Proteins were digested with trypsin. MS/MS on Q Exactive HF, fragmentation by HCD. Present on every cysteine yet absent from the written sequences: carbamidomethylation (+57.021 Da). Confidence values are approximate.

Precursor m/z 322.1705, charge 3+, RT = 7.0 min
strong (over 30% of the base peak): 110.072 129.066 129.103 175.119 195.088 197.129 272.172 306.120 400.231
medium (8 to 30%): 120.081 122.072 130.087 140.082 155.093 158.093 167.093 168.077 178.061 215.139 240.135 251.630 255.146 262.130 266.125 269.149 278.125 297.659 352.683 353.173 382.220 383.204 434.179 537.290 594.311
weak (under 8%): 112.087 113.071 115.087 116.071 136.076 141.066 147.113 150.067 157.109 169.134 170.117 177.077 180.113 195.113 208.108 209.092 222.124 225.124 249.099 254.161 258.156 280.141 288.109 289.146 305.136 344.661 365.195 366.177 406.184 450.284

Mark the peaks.
y2 272.172
imm H 110.072
y1 175.119
y3 400.231
int. GH 195.088
y3-NH3 383.204
int. GH-CO 167.093
y4 537.290
y4++ 269.149
y1-NH3 158.093
y3-H2O 382.220
y6-NH3++ 353.173
a2 215.139
y2-NH3 255.146
int. HQ 266.125
y5++ 297.659
y5 594.311
y5-NH3++ 289.146
b2-H2O 225.124
imm R-NH3 112.087
y2-H2O 254.161
y1-H2O 157.109

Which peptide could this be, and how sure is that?
EIQGHQPR
Probability correct: 0.99
Other candidates: nothing close

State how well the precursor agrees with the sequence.
+1.1 ppm, based on a calculated m/z of 322.1702.

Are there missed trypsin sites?
No missed cleavages.

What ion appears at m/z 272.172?
The peak at m/z 272.172 is the ion y2, which here means the last 2 residues (PR), charge 1+.

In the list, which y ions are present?
y1, y2, y3, y4 and y5.